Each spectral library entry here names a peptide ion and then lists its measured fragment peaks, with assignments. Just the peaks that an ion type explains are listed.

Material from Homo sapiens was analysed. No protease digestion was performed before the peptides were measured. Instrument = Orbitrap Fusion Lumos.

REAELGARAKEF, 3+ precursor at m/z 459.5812
120.08, Intensität 79 <imm(F)>
166.09, Intensität 64 <y1>
277.12, Intensität 30 <y2-H2O>
357.19, Intensität 15 <b3>
486.23, Intensität 107 <b4>
533.29, Intensität 15 <b10-NH3++>
597.82, Intensität 10 <b11-NH3++>
778.42, Intensität 48 <y7>
883.47, Intensität 25 <b8>
891.50, Intensität 44 <y8>
1082.60, Intensität 278 <b10>
1183.65, Intensität 131 <a11>
1193.63, Intensität 128 <b11-H2O>
1211.65, Intensität 343 <b11>
1376.72, Intensität 999 <parent>
Match confidence: 99%

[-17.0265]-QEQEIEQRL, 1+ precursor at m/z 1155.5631
101.07, Intensität 30 <imm(Q)>
215.14, Intensität 32 <internal-EI-CO>
240.10, Intensität 138 <internal-EQ-H2O>
241.08, Intensität 160 <b2>
243.13, Intensität 63 <internal-EI>
258.11, Intensität 354 <internal-EQ>
285.17, Intensität 35 <internal-QR>
288.20, Intensität 90 <y2>
341.14, Intensität 34 <a3>
369.14, Intensität 588 <b3>
371.19, Intensität 63 <internal-QEI>
398.25, Intensität 36 <y3-H2O>
416.26, Intensität 721 <y3>
470.19, Intensität 84 <a4>
480.17, Intensität 67 <b4-H2O>
481.16, Intensität 70 <b4-NH3>
498.18, Intensität 999 <b4>
528.28, Intensität 68 <y4-NH3>
545.30, Intensität 170 <y4>
583.27, Intensität 94 <a5>
593.26, Intensität 28 <b5-H2O>
611.27, Intensität 241 <b5>
641.36, Intensität 39 <y5-NH3>
658.39, Intensität 360 <y5>
740.31, Intensität 42 <b6>
787.43, Intensität 40 <y6>
897.48, Intensität 40 <y7-H2O>
898.46, Intensität 38 <y7-NH3>
915.49, Intensität 278 <y7>
996.47, Intensität 99 <a8>
1024.47, Intensität 246 <b8>
1137.55, Intensität 91 <parent-H2O>
1138.53, Intensität 138 <parent-NH3>
Match confidence: 99%

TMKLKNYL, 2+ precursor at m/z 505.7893
132.10, Intensität 38 <y1>
136.08, Intensität 86 <imm(Y)>
205.10, Intensität 247 <a2>
233.09, Intensität 69 <b2>
295.16, Intensität 61 <y2>
370.28, Intensität 23 <internal-KLK>
474.27, Intensität 67 <b4>
519.29, Intensität 30 <y4-H2O>
537.30, Intensität 75 <y4>
602.37, Intensität 38 <b5>
650.39, Intensität 171 <y5>
716.41, Intensität 68 <b6>
761.46, Intensität 111 <y6-NH3>
778.48, Intensität 688 <y6>
851.48, Intensität 209 <a7>
862.45, Intensität 35 <b7-NH3>
879.47, Intensität 184 <b7>
909.52, Intensität 181 <y7>
1010.57, Intensität 999 <parent>
Match confidence: 99%